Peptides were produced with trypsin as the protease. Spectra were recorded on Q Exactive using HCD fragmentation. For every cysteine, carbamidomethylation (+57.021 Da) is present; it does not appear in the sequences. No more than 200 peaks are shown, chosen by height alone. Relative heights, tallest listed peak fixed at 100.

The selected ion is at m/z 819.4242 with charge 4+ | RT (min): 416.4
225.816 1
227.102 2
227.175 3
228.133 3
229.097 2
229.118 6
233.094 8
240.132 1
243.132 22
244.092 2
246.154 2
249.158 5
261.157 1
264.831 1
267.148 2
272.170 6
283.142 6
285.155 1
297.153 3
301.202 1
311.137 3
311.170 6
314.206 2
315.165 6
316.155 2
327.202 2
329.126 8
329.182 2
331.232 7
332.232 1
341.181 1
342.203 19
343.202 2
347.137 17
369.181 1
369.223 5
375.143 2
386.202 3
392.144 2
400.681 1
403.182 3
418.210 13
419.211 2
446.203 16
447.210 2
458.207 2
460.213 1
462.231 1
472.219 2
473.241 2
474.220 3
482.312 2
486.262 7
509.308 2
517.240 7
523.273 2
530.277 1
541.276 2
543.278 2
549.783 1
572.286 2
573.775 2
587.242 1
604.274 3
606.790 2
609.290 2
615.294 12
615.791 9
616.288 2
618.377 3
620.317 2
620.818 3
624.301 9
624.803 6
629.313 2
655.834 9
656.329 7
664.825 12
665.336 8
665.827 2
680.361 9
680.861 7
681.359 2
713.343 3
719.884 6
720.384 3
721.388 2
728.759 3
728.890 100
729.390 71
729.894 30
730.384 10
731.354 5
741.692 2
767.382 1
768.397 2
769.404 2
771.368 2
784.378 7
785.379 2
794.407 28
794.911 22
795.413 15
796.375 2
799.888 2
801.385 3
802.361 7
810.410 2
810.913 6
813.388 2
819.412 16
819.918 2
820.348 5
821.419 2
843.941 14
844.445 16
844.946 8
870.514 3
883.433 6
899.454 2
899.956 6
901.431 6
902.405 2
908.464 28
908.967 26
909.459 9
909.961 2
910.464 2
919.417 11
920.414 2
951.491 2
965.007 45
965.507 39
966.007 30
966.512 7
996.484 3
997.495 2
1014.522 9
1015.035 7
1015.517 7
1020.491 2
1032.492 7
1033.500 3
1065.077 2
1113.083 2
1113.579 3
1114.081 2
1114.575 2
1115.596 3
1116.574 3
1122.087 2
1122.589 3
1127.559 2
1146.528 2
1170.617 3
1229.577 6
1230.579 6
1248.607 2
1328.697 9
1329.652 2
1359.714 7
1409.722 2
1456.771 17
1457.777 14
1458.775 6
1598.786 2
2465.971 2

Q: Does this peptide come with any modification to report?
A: No reportable modification.

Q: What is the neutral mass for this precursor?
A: Evaluating 4 × (m/z − 1.00728) gives 3273.668 Da.

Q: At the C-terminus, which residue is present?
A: Lysine (K)

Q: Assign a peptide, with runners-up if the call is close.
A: MTNVASSEVLNTVLEVMPPFPERDSSILAK 0.99

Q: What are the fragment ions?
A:
mz,ion
227.102,int(PE)
227.175,int(IL)
228.133,int(LN)
229.097,int(MP)
229.118,int(EV)
233.094,b2+
243.132,int(LE)
285.155,int(NVA)
297.153,int(TNV-H2O)
311.170,int(LNT-H2O)
314.206,y3-NH3+
315.165,int(TNV)
327.202,int(VLN)
329.126,b3-H2O+
329.182,int(LNT)
331.232,y3+
342.203,int(EVL)
347.137,b3+
386.202,int(TNVA)
403.182,int(SSEV)
418.210,a4+
419.211,a4+ M+1
446.203,b4+
447.210,b4+ M+1
473.241,int(LEVM)
486.262,y13+++
517.240,b5+
549.783,y10-NH3++
587.242,b6-NH3+
604.274,b6+
618.377,y6+
680.361,y12++
680.861,y12++ M+1
681.359,y12++ M+2
719.884,y13-H2O++
720.384,y13-H2O++ M+1
728.890,y13++
729.390,y13++ M+1
729.894,y13++ M+2
794.407,y14++
794.911,y14++ M+1
795.413,y14++ M+2
819.412,prec++++
843.941,y15++
844.445,y15++ M+1
844.946,y15++ M+2
899.454,y16-H2O++
899.956,y16-NH3++
908.464,y16++
908.967,y16++ M+1
919.417,b9+
920.414,b9+ M+1
965.007,y17++
965.507,y17++ M+1
966.007,y17++ M+2
966.512,y17++ M+3
1032.492,b10+
1033.500,b10+ M+1
1113.083,y20-H2O++
1113.579,y20-H2O++ M+1
1114.081,y20-H2O++ M+2
1114.575,y20-H2O++ M+3
1115.596,y10+
1122.087,y20++
1122.589,y20++ M+1
1146.528,b11+
1229.577,b12-H2O+
1230.579,b12-H2O+ M+1
1359.714,y12+
1456.771,y13+
1457.777,y13+ M+1
1458.775,y13+ M+2

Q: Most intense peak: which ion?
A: The ion observed at m/z 728.890 is y13++. It represents the last 13 residues (PPFPERDSSILAK), charge 2+.

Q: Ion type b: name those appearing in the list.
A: b2, b3, b4, b5, b6, b9, b10 and b11.

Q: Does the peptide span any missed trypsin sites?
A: Cleavage was missed after R23, for a total of 1.